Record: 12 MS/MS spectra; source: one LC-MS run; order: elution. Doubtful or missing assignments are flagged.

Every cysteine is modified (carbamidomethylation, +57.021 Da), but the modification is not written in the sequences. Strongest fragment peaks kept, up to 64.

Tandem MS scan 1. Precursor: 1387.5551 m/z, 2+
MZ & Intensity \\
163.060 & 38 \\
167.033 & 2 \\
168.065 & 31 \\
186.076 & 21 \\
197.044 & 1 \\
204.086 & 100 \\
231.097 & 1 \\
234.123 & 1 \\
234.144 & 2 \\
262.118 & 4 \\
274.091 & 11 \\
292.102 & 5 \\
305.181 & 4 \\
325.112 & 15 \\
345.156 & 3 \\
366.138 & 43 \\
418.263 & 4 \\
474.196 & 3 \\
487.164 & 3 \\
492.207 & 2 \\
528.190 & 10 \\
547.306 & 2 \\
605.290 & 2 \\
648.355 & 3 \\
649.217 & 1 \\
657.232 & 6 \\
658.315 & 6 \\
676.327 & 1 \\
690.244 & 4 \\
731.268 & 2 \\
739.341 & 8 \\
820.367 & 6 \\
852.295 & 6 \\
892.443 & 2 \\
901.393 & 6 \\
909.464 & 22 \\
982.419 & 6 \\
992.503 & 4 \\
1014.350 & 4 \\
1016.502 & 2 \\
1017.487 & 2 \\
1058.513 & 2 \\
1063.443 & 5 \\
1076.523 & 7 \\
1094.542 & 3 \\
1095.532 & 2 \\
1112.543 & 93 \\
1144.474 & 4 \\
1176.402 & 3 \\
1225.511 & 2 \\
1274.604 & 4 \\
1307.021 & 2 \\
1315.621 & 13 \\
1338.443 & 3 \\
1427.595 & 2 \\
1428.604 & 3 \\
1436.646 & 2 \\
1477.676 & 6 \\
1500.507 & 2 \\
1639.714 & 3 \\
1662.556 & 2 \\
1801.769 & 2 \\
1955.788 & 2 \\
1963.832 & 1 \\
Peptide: NFTEIASK with an N-glycan of about 1865 Da, composition not settled
Confidence: 90%
Assignments: [(204.086, "HexNAc"), (1112.543, "Y1+"), (366.138, "HexHexNAc"), (168.065, "HexNAc-2H2O"), (909.464, "Y0+"), (186.076, "HexNAc-H2O"), (1315.621, "Y2+"), (528.190, "Hex2HexNAc"), (739.341, "Y3++"), (901.393, "Y5++"), (820.367, "Y4++"), (658.315, "b6-H2O+"), (1477.676, "Y3+"), (305.181, "y3+"), (262.118, "b2+"), (418.263, "y4+"), (474.196, "b4-H2O+"), (1639.714, "Y4+"), (345.156, "b3-H2O+"), (648.355, "y6+"), (492.207, "b4+"), (547.306, "y5+"), (234.144, "y2+"), (605.290, "b5+"), (1801.769, "Y5+"), (234.123, "a2+"), (231.097, "int TE"), (676.327, "b6+")]

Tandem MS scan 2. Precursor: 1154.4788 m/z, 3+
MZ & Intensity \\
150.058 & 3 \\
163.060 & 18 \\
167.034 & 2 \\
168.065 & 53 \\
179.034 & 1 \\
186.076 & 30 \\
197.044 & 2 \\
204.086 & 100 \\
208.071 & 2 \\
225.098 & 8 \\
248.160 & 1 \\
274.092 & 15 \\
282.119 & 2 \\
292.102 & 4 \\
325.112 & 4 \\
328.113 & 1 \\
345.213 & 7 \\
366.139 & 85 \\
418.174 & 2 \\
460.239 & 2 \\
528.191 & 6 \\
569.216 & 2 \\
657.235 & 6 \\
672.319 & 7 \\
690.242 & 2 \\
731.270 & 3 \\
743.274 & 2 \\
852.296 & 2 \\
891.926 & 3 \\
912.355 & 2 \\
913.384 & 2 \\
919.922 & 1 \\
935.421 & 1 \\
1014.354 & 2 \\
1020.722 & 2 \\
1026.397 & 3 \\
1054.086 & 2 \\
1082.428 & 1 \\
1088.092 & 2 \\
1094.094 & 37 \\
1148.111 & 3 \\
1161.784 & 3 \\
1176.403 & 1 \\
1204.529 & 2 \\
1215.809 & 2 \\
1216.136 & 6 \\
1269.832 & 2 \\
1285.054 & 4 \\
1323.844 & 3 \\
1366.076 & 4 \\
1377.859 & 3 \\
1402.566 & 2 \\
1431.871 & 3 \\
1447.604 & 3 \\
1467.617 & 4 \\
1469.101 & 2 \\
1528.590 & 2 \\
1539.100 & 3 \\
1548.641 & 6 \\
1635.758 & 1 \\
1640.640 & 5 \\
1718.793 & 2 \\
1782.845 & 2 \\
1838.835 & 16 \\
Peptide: unknown

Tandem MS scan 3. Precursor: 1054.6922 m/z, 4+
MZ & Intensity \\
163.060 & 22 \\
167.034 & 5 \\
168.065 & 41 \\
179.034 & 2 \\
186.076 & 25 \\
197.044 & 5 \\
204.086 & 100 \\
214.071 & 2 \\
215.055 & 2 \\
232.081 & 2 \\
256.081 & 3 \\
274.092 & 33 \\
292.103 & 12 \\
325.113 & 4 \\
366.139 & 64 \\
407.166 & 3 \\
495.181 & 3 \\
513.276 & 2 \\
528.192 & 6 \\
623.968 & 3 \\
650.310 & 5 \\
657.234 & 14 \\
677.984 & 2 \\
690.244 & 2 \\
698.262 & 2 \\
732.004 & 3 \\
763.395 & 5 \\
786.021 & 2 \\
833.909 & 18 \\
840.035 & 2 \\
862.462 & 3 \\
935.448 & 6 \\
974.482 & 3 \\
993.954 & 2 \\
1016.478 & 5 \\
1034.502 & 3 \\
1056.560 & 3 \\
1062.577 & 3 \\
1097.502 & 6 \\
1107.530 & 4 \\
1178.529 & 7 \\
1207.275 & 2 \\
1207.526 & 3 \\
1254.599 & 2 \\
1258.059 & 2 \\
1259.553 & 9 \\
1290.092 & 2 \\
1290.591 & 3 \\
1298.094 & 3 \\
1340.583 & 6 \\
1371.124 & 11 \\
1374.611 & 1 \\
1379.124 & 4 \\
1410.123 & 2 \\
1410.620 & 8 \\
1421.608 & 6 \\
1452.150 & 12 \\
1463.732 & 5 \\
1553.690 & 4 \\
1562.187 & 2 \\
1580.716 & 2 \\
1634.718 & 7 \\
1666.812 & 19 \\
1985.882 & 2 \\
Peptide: SENASLVLSSSNQK, glycosylated (about 2750 Da of glycan, composition uncertain), taking the precursor as the M+2 isotope peak
Confidence: 90%
Assignments: [(204.086, "HexNAc"), (366.139, "HexHexNAc"), (168.065, "HexNAc-2H2O"), (186.076, "HexNAc-H2O"), (1666.812, "Y1+"), (833.909, "Y1++"), (1178.529, "Y5++"), (935.448, "Y2++"), (528.192, "Hex2HexNAc"), (1097.502, "Y4++"), (1463.732, "Y0+"), (1016.478, "Y3++"), (650.310, "y6+"), (763.395, "y7+"), (862.462, "y8+"), (732.004, "Y4+++"), (623.968, "Y2+++"), (1062.577, "y10+"), (786.021, "Y5+++"), (677.984, "Y3+++")]

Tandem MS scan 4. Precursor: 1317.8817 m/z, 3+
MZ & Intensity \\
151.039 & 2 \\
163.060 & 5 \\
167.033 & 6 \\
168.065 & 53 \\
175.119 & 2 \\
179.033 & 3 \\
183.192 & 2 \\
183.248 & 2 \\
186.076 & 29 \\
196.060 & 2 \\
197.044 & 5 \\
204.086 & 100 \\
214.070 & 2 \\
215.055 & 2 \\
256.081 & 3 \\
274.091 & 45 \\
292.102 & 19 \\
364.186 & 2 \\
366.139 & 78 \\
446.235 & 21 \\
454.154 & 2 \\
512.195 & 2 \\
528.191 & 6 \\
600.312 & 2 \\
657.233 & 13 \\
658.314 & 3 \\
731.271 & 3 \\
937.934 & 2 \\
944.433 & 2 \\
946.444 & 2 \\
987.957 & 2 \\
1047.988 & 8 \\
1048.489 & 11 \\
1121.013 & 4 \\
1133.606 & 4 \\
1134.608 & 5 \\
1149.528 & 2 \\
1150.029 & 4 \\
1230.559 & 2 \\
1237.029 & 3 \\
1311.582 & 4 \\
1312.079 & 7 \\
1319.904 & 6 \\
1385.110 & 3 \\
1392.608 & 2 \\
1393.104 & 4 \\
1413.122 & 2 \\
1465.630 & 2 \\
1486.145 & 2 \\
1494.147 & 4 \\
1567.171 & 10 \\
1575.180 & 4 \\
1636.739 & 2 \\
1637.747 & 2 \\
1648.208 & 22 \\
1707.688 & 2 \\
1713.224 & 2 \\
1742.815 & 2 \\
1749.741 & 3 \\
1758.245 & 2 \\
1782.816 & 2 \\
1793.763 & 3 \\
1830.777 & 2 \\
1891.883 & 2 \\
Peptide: TVYVHAN[+2059.7349]QTGYPDPSSR
Confidence: 90%
Matched intensity: 77% | Backbone bonds with an ion: 5 of 16
Assignments: [(204.086, "HexNAc"), (366.139, "HexHexNAc"), (168.065, "HexNAc-2H2O"), (274.091, "NeuAc-H2O"), (186.076, "HexNAc-H2O"), (446.235, "y4+"), (292.102, "NeuAc"), (657.233, "HexHexNAcNeuAc"), (1048.489, "Y1++ iso1"), (1047.988, "Y1++"), (1312.079, "Y4++ iso1"), (528.191, "Hex2HexNAc"), (1393.104, "Y5++ iso1"), (1311.582, "Y4++"), (1150.029, "Y2++ iso1"), (1121.013, "Y1+Fuc++"), (658.314, "y6+"), (1392.608, "Y5++"), (1149.528, "Y2++"), (946.444, "Y0++"), (175.119, "y1+"), (1230.559, "Y3++"), (364.186, "b3+"), (1891.883, "Y0+"), (600.312, "b5+"), (512.195, "HexHexNAcFuc")]

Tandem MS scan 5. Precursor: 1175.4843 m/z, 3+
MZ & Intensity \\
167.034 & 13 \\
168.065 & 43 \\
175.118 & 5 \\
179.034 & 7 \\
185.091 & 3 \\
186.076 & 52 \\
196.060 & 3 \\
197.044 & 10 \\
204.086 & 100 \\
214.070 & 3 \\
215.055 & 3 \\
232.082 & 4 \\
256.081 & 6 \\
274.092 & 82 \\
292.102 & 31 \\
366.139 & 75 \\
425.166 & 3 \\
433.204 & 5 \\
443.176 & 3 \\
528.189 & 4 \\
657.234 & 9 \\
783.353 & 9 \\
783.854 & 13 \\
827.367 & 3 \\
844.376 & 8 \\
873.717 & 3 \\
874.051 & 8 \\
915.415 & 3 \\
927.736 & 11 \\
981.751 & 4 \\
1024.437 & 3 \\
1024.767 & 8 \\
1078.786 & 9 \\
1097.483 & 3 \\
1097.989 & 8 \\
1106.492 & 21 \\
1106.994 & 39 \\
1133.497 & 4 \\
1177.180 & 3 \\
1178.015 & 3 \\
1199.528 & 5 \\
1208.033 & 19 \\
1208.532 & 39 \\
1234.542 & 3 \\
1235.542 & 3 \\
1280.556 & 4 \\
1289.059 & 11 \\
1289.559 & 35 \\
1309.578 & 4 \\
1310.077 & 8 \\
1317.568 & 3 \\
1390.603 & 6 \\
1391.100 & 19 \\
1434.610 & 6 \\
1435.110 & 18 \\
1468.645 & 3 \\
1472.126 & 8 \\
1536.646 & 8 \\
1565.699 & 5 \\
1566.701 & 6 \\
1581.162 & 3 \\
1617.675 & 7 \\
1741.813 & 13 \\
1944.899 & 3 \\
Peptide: EETTVSPPHTSMAPAQDEER with O-linked sugar of composition HexNAc2Hex2NeuAc2 (+1312.455 Da) (unlocalised)
Confidence: 90%
Assignments: [(204.086, "HexNAc"), (274.092, "NeuAc-H2O"), (366.139, "HexHexNAc"), (186.076, "HexNAc-H2O"), (168.065, "HexNAc-2H2O"), (1106.994, "Y0++ iso1"), (1208.532, "Y1++ iso1"), (292.102, "NeuAc"), (1106.492, "Y0++"), (1208.033, "Y1++"), (783.854, "y14++ iso1"), (783.353, "y14++"), (657.234, "HexHexNAcNeuAc"), (844.376, "y7+"), (1566.701, "y14+ iso1"), (433.204, "y3+"), (1565.699, "y14+"), (175.118, "y1+"), (528.189, "Hex2HexNAc"), (1133.497, "y10+"), (443.176, "b4-H2O+"), (1468.645, "y13+"), (1235.542, "y11+ iso1"), (915.415, "y8+"), (1234.542, "y11+"), (185.091, "int SP")]

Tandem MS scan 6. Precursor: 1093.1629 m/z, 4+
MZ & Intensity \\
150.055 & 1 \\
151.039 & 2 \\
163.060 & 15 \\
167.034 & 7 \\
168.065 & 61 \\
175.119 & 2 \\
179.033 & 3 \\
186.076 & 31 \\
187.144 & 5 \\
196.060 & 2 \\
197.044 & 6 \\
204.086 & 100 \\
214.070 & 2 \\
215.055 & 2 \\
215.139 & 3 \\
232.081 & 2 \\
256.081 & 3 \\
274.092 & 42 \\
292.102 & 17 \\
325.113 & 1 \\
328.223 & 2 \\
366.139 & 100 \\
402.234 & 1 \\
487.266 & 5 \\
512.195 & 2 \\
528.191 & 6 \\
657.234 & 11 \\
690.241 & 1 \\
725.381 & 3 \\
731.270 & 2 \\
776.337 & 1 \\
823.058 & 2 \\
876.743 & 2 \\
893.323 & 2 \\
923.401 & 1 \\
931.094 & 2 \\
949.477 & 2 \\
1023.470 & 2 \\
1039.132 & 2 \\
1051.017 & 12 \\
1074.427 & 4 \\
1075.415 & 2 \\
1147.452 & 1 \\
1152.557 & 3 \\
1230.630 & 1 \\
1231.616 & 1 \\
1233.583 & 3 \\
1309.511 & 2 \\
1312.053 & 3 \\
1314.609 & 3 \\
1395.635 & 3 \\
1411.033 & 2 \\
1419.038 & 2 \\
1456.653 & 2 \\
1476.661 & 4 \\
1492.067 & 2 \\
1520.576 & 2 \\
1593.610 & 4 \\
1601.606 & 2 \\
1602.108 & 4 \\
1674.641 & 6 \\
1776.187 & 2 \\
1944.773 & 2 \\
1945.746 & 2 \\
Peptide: not identified

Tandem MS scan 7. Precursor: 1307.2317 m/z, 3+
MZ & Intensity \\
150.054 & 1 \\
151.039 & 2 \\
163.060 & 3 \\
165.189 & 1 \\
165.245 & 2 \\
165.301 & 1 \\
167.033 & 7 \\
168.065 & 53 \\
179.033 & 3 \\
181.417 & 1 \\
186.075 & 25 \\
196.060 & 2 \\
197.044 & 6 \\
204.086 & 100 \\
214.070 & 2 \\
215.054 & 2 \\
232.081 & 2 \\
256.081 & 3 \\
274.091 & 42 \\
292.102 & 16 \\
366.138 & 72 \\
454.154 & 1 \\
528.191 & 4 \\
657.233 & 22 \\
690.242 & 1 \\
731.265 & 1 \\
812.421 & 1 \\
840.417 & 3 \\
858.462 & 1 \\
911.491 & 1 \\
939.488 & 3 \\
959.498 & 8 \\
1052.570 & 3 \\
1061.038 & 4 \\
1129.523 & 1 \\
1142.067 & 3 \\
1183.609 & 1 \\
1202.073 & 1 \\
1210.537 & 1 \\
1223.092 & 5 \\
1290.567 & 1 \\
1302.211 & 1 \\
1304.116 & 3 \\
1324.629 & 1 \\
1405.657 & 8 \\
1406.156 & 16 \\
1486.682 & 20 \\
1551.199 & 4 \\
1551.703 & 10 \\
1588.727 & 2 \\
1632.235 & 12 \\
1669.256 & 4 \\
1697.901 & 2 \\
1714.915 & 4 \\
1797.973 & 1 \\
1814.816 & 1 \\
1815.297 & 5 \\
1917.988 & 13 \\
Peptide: LGTSLSSGHVLMN[+2204.7724]GTLK
Confidence: 90%
Matched intensity: 75% | Backbone bonds with an ion: 4 of 16
Assignments: [(204.086, "HexNAc"), (366.138, "HexHexNAc"), (168.065, "HexNAc-2H2O"), (274.091, "NeuAc-H2O"), (186.075, "HexNAc-H2O"), (657.233, "HexHexNAcNeuAc"), (292.102, "NeuAc"), (1917.988, "Y1+"), (959.498, "Y1++"), (1223.092, "Y4++"), (528.191, "Hex2HexNAc"), (1061.038, "Y2++"), (1714.915, "Y0+"), (1304.116, "Y5++"), (939.488, "b10+"), (1142.067, "Y3++"), (840.417, "b9+"), (1052.570, "b11+"), (1183.609, "b12+"), (911.491, "a10+"), (812.421, "a9+"), (858.462, "y8-NH3+")]

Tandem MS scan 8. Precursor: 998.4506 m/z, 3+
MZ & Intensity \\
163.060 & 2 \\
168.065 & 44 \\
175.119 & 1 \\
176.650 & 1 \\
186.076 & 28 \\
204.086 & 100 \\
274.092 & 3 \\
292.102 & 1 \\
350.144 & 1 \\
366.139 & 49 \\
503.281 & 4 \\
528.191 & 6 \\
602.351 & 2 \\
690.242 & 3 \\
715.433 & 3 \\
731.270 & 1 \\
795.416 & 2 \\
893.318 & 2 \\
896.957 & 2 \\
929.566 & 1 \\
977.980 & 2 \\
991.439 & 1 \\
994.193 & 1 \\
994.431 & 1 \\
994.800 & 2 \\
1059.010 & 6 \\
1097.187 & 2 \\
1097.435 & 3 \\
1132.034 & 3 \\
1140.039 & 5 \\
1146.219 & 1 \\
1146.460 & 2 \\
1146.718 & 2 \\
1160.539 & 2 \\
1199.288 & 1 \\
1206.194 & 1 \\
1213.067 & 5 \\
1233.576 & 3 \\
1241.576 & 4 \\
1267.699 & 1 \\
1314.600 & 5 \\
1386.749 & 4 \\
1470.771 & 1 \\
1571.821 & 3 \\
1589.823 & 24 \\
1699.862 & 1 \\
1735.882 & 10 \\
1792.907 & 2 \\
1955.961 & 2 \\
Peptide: EVNDTLLVNELK with an N-glycan of about 1607 Da, composition not settled
Confidence: 90%
Assignments: [(204.086, "HexNAc"), (366.139, "HexHexNAc"), (168.065, "HexNAc-2H2O"), (186.076, "HexNAc-H2O"), (1589.823, "Y1+"), (1735.882, "Y1+Fuc+"), (528.191, "Hex2HexNAc"), (1059.010, "Y4++"), (1140.039, "Y5++"), (503.281, "y4+"), (1386.749, "Y0+"), (715.433, "y6+"), (896.957, "Y2++"), (977.980, "Y3++"), (602.351, "y5+"), (1792.907, "Y2+"), (795.416, "Y1++"), (929.566, "y8+")]

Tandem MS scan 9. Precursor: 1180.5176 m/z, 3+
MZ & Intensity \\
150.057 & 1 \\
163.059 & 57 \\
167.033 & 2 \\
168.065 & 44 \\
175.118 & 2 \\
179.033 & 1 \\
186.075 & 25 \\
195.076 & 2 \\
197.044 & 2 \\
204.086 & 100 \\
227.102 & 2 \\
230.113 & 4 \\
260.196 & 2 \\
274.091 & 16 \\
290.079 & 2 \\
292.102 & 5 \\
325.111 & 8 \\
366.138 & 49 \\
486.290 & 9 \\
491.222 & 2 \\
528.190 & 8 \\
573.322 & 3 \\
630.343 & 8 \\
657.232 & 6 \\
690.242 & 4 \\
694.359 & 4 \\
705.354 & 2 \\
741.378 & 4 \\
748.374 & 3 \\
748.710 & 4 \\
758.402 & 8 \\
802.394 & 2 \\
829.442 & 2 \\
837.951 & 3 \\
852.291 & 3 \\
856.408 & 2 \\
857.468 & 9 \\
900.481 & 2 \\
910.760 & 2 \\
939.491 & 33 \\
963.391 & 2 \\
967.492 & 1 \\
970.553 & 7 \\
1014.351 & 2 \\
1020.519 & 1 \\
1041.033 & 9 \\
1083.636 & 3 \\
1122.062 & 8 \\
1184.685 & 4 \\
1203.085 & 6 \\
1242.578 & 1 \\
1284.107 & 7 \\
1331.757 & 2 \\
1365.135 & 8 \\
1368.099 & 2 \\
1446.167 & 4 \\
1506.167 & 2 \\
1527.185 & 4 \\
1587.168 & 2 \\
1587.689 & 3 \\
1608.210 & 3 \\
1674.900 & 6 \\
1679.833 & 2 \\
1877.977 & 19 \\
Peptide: TQNFTLLVQGSPELK with an N-glycan of about 1865 Da, composition not settled
Confidence: 90%
Assignments: [(204.086, "HexNAc"), (366.138, "HexHexNAc"), (168.065, "HexNAc-2H2O"), (939.491, "Y1++"), (186.075, "HexNAc-H2O"), (1877.977, "Y1+"), (486.290, "y4+"), (1041.033, "Y2++"), (857.468, "y8+"), (528.190, "Hex2HexNAc"), (630.343, "y6+"), (758.402, "y7+"), (1122.062, "Y3++"), (1284.107, "Y5++"), (970.553, "y9+"), (1674.900, "Y0+"), (1203.085, "Y4++"), (748.710, "Y3+++ iso1"), (1184.685, "y11+"), (230.113, "b2+"), (741.378, "y7-NH3+"), (694.359, "Y2+++"), (1083.636, "y10+"), (748.374, "Y3+++"), (837.951, "Y0++"), (573.322, "y5+"), (227.102, "int PE"), (260.196, "y2+"), (491.222, "b4+"), (856.408, "Y5+++"), (1331.757, "y12+"), (705.354, "b6+"), (802.394, "Y4+++"), (900.481, "b8-NH3+")]

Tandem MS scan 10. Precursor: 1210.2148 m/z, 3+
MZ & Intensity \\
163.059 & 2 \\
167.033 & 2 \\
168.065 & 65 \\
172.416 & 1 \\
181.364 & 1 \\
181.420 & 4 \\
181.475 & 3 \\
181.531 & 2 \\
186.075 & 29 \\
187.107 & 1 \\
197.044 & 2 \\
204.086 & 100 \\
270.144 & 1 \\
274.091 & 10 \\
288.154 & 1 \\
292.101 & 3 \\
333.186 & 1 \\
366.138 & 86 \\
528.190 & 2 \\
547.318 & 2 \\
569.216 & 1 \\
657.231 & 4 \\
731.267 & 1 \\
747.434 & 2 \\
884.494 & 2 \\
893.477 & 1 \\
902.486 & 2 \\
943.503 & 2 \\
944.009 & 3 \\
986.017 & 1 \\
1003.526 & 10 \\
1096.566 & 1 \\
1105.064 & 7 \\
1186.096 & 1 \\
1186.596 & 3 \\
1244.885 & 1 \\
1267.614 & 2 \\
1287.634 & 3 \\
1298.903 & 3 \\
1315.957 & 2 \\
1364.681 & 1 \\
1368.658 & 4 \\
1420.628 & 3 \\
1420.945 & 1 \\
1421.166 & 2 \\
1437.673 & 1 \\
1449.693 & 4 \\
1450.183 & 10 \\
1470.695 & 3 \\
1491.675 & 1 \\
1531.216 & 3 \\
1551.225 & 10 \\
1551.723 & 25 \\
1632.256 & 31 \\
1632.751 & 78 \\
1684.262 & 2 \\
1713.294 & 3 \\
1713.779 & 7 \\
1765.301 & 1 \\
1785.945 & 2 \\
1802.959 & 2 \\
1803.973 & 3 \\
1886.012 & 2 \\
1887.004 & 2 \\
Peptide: SVTLQIYNHSLTLSAR with an N-glycan of about 1826 Da, composition not settled
Confidence: 90%
Assignments: [(204.086, "HexNAc"), (366.138, "HexHexNAc"), (168.065, "HexNAc-2H2O"), (186.075, "HexNAc-H2O"), (1003.526, "Y1++"), (1105.064, "Y2++"), (1803.973, "Y0+ iso1"), (528.190, "Hex2HexNAc"), (1802.959, "Y0+"), (747.434, "y7+"), (884.494, "y8+"), (547.318, "y5+"), (288.154, "b3+"), (187.107, "b2+"), (270.144, "b3-H2O+"), (333.186, "y3+"), (1186.096, "Y3++")]

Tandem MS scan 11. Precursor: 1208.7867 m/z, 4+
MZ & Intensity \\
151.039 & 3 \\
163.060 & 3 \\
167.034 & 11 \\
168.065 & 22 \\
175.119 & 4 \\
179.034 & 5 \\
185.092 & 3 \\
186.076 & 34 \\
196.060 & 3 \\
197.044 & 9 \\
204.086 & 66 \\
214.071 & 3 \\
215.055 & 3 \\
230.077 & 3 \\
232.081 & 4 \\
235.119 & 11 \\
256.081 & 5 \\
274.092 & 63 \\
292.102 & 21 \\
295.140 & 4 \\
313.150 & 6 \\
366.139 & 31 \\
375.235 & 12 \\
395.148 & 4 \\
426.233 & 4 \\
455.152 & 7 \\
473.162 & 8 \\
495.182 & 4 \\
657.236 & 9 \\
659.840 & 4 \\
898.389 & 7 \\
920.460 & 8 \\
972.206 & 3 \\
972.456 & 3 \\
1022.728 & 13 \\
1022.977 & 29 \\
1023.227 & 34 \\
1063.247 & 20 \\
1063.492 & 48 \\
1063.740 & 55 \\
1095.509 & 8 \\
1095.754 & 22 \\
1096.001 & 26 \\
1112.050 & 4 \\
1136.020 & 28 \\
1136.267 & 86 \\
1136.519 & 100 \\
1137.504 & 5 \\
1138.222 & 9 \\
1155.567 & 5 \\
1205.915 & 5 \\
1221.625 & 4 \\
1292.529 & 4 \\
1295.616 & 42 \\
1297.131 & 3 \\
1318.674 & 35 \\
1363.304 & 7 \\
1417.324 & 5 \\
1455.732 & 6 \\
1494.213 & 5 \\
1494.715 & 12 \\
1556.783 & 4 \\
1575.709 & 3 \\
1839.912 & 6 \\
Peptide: not identified

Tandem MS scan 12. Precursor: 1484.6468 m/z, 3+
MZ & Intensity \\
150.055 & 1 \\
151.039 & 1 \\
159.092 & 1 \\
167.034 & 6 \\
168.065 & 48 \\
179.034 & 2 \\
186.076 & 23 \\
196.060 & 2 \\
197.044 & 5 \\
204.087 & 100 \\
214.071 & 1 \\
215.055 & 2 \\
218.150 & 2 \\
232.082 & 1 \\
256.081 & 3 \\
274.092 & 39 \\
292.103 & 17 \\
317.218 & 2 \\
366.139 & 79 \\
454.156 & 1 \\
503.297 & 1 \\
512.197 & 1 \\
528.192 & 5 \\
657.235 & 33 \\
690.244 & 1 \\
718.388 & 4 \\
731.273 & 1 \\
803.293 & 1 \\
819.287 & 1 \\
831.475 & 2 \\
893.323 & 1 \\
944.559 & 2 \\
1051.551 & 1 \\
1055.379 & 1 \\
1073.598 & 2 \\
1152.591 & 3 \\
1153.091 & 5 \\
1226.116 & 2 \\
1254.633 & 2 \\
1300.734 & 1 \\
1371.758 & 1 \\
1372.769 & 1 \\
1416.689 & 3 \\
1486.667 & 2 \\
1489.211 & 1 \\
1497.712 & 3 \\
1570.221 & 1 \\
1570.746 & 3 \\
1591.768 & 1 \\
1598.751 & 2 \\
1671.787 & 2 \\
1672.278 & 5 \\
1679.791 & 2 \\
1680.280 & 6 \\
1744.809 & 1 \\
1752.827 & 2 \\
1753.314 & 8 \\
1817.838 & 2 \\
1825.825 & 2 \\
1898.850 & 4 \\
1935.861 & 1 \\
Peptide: none found

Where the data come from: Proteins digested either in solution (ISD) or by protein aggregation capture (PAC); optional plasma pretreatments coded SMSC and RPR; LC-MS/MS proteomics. Proteins were cut into peptides with trypsin. Fragmentation by HCD.